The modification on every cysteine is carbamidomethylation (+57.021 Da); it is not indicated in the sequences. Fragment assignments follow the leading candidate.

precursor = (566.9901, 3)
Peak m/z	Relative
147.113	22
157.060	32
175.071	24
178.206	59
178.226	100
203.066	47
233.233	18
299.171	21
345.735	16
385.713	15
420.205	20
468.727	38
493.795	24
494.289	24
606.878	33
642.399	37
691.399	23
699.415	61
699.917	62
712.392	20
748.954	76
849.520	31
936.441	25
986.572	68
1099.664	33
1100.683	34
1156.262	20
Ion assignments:
m/z 147.113: y1 +K
m/z 849.520: y6
m/z 986.572: y7 +H
m/z 493.795: y7++
m/z 1099.664: y8 +I
m/z 606.878: y9++ +I
m/z 642.399: y10++ +A
m/z 699.415: y11++ +N
m/z 748.954: y12++ +V
m/z 203.066: b2 +SD
m/z 175.071: a2
m/z 299.171: NAI internal
m/z 699.917: y11++ M+1
Proposed sequence: SDVNAIIHYLK(+114.04)AIK, 0.75; alternatively SDVNAIIHYLKAIK(+114.04), 0.25
The peaks do not settle the modification site.
Neutral mass: 1697.948 Da

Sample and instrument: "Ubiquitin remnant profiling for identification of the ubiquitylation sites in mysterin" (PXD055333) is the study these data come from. Sample: Homo sapiens. Conditions of this sample: strain: HEK293T; material: cells; genotype: mysterin wild type overexpression; extract: K-ε-GG ubiquitin remnant peptide enrichment. The sample was digested using trypsin. Instrument = Orbitrap Fusion Lumos; fragmentation = HCD.